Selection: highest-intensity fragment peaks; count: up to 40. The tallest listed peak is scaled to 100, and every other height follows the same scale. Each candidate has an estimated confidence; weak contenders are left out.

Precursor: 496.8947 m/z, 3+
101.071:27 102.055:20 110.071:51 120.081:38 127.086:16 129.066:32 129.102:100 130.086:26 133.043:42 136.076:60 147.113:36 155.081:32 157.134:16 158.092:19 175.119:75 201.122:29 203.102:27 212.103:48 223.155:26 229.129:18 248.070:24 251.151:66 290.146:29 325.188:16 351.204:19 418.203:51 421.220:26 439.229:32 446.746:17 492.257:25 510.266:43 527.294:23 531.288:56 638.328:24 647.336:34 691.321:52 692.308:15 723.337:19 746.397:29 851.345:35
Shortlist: {"HLTSAQC[Carbamidomethyl]C[Carbamidomethyl]LQDR": "99%"}
Mass error: +0.9 ppm
Explained intensity: 50%
Fragment ions: 175.119 [y1], 290.146 [y2], 418.203 [y3], 531.288 [y4], 691.321 [y5], 851.345 [y6], 251.151 [b2], 439.229 [b4], 510.266 [b5], 638.328 [b6], 158.092 [y1-NH3], 421.220 [b4-H2O], 492.257 [b5-H2O], 223.155 [a2], 101.071 [Imm-Q], 110.071 [Imm-H], 133.043 [Imm-C(cam)]

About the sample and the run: The sample: run type: standard. Frag. method: HCD. Source: synthetic peptides.